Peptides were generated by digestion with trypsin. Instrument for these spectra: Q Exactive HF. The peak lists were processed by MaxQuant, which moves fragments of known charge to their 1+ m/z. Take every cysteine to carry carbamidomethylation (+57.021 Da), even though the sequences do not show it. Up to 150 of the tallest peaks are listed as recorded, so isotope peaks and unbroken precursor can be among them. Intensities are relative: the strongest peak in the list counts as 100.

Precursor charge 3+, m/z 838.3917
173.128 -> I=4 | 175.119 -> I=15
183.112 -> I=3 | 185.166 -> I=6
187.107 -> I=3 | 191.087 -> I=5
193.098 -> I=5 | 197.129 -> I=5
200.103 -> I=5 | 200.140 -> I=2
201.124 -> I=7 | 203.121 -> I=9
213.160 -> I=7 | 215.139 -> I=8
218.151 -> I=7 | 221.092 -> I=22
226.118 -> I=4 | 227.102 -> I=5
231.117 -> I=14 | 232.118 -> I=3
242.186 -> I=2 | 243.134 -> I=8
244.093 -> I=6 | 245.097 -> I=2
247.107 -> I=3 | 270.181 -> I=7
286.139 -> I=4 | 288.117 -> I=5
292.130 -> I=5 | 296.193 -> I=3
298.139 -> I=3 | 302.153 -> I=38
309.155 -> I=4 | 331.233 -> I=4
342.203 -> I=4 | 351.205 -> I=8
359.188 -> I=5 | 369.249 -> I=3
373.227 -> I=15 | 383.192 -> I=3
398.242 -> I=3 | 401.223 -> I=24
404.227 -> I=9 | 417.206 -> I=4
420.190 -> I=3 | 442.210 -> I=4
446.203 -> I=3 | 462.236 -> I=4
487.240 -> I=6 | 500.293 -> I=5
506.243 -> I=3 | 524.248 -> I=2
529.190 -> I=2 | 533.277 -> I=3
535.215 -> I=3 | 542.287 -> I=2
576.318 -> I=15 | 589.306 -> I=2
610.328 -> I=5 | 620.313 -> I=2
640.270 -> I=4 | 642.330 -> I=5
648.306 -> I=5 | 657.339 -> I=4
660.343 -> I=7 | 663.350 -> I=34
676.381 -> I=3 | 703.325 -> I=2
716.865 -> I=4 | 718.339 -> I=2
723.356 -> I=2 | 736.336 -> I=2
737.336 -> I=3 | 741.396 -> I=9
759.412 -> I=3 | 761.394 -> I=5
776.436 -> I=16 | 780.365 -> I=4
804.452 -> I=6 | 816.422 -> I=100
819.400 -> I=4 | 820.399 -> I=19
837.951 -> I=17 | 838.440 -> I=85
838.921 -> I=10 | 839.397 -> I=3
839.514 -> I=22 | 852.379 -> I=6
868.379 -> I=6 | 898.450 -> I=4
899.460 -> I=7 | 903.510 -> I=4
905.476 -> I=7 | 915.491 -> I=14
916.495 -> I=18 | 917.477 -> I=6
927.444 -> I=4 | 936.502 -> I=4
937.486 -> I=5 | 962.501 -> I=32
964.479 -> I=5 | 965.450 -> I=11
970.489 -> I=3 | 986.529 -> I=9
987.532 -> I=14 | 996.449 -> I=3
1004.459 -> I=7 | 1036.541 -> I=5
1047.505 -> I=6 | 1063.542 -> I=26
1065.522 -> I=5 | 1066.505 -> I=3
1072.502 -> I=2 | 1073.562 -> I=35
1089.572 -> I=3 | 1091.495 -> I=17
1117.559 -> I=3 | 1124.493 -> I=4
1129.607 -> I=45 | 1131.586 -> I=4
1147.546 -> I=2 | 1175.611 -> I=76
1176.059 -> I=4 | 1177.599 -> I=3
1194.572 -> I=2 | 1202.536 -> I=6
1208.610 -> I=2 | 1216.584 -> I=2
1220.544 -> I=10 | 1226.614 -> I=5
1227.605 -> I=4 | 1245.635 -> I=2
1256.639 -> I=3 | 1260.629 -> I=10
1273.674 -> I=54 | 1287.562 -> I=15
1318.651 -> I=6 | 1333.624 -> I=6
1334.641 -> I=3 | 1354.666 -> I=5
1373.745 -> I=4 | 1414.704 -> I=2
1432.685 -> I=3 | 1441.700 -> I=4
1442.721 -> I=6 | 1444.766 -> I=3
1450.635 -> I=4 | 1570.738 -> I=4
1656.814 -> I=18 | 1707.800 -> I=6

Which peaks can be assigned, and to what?
mz,ion
218.15,y2
331.23,y3
576.32,y6
663.35,y7
776.44,y8
905.48,y9
962.50,y10
1063.54,y11
1226.61,y12
1354.67,y14
1441.70,y15
1570.74,y16
1707.80,y17
1047.51,y21++
221.09,b2
292.13,b3
420.19,b4
535.22,b5
648.31,b6
1287.56,b13
1450.64,b14
200.14,y2-H2O
201.12,y2-NH3
759.41,y8-NH3
1208.61,y12-H2O
193.10,a2
288.12,int. TGE
302.15,int. GML

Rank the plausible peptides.
#1 YGAQDISAHESGAYTGEISGGMLAK (prob. 0.99)

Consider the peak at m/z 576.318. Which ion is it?
Ion: y6. m/z: 576.318. Corresponds to the last 6 residues (GGMLAK), charge 1+.